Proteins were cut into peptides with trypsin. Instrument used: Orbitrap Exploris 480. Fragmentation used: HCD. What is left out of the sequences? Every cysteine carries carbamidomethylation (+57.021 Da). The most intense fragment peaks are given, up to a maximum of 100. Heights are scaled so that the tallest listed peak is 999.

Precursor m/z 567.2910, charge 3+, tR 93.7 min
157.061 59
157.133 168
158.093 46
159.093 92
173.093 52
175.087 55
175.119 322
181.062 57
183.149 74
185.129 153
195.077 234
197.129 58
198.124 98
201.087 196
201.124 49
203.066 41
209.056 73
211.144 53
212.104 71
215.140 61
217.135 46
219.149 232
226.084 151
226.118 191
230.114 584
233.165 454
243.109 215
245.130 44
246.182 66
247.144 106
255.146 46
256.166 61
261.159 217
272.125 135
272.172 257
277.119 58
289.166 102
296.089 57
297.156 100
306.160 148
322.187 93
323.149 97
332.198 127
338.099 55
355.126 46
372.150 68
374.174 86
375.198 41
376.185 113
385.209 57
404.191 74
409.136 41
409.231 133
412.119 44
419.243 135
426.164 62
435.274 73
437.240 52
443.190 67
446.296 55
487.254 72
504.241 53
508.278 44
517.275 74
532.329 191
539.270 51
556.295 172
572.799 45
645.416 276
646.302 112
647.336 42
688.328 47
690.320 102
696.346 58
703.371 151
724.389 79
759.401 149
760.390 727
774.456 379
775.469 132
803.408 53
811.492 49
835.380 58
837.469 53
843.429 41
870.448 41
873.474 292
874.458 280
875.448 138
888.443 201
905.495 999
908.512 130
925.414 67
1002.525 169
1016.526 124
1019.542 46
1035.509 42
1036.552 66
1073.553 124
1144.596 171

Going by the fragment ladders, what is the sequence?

For precursor m/z 567.2910 and charge 3+: neutral mass 1698.851 Da.

y ions: C-terminus first, starting mass water plus a proton (19.018):
y1 175.119: +156.101 = R
y2 272.172: +97.053 = P
y3 409.231: +137.059 = H
y4 556.295: +147.064 = F
y5 703.371: +147.076 = F
y6 760.390: +57.019 = G
y7 873.474: +113.084 = L/I
y8 1002.525: +129.051 = E
y9 1073.553: +71.028 = A
y10 1144.596: +71.043 = A
Last y ion to whole peptide (MH+): 555.26 = a gap (residues unknown)

b series (read from the N-terminus; start 1.007, a proton):
b2 243.109: +242.102 = possibly N + Q
b3 372.150: +129.041 = E
b4 443.190: +71.040 = A

Joining the ladders at b 443.190 and y 1144.596: 113.08 = L/I

These steps get as far as [242.102]EALAAELGFFHPR, leaving the gaps open. Read L as L or I.

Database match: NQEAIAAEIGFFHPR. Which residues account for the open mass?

242.102 = NQ (calculated 242.102)
Whole peptide: calculated 1698.848 Da, measured 1698.851.

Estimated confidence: 0.99
Assignments:
- 158.093: y1-NH3
- 175.119: y1
- 226.084: b2-NH3
- 243.109: b2
- 255.146: y2-NH3
- 256.166: AIA internal
- 272.125: AAE internal
- 272.172: y2
- 355.126: b3-NH3
- 372.150: b3
- 385.209: EAIA internal
- 409.231: y3
- 426.164: b4-NH3
- 437.240: y7^2
- 443.190: b4
- 539.270: y4-NH3
- 556.295: y4
- 572.799: y10^2
- 703.371: y5
- 760.390: y6
- 873.474: y7
- 1002.525: y8
- 1073.553: y9
- 1144.596: y10
Probably co-isolated: FIALWENNK/2 at m/z 567.80, with b2 261.159, b3 332.198, y3 375.198, y4 504.241, y5 690.320, y6 803.408